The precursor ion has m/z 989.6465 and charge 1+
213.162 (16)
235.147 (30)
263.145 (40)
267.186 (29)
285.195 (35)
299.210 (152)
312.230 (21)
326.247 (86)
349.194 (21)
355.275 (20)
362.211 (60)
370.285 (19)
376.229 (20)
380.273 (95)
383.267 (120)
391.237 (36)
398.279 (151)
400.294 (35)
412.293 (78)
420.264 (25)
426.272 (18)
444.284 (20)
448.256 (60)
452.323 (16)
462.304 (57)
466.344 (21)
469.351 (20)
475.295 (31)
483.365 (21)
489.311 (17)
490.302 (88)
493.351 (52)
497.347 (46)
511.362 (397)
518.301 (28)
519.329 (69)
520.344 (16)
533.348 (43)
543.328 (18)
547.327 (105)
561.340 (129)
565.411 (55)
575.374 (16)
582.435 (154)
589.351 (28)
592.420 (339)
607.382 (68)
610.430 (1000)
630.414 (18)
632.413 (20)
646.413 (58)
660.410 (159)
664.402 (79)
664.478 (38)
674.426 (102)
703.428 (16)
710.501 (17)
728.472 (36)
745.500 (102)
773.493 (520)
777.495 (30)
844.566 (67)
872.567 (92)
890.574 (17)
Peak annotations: {"607.382": "y5", "664.402": "y6 +G", "777.495": "y7 +L", "890.574": "y8 +L", "213.162": "b2 +VL", "326.247": "b3 +L", "383.267": "b4 +G", "511.362": "b5 +K", "610.430": "b6 +V", "773.493": "b7 +Y", "872.567": "b8 +V", "362.211": "y3-18", "493.351": "b5-18", "592.420": "b6-18", "355.275": "a4", "483.365": "a5", "582.435": "a6", "745.500": "a7", "844.566": "a8", "235.147": "internal VY-28", "263.145": "internal VY", "285.195": "internal GKV", "299.210": "internal LGK", "391.237": "internal KVY", "398.279": "internal LGKV", "412.293": "internal LLGK", "448.256": "internal GKVY", "490.302": "internal KVYV"}
Putative peptide: VLLGKVYVV, 0.99
Molecular formula: C49H84N10O11 | Precursor mass error: +7.2 ppm | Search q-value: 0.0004 | Protein: Kelch-like protein 24 (KLHL24, Q6TFL4) | Residues: 404-412 | Observed mass: 988.639 Da

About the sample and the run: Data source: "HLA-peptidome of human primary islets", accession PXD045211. Source species: Homo sapiens. The study asks how interferon-alpha changes the HLA class I peptide repertoire presented by pancreatic beta cells, relevant to type 1 diabetes. This dataset holds the validation arm: HLA-I-bound peptides eluted from untreated primary human islet preparations from two non-diabetic donors, each injected twice. Recorded for this sample: material: pancreatic islets; clinical group: non-diabetic donor; treatment: none (untreated); extract: HLA class I-bound peptides (W6/32 immunoprecipitation). The spectra come from peptides that were not subjected to protease digestion. Note that the instrument was timsTOF SCP.